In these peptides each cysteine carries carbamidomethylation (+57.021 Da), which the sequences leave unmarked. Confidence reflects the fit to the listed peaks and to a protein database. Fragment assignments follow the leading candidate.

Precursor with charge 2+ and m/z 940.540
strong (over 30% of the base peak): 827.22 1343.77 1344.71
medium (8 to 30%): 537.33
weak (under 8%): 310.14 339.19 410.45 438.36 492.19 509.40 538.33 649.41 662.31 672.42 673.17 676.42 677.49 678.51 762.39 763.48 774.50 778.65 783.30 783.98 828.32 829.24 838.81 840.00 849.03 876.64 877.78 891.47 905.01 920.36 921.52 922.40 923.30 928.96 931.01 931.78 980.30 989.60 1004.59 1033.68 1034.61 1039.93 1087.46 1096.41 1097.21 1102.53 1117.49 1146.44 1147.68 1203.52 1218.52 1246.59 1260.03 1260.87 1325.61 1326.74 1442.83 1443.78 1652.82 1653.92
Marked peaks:
438.36,b5
509.40,a6
537.33,b6
538.33,b6 isotope
662.31,y6
672.42,y13^2
763.48,y7
827.22,y16^2
989.60,y9
1343.77,y13
1344.71,y13 isotope
1442.83,y14
1443.78,y14 isotope
Peptide call: AGVPLVPGSLLITSVEEAK
Certainty: 99%
Mods: none | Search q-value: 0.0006 | Protein match: Urea amidolyase (DUR1,2, P32528) | Residues: 757-775 | Taxon: Saccharomyces cerevisiae | Residues the ladder does not order: A1-V3, P4-L5, P7-L10, S14-K19

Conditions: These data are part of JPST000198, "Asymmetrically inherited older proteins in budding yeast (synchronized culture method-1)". Taxon: Saccharomyces cerevisiae. The sample: material: mother cells; treatment: alpha-factor synchronization; time: one cell cycle after G1 release; fraction: fraction 5. Protease for the digest: trypsin. Acquisition was done on LTQ Orbitrap. Fragment m/z values are accurate only to about 0.5.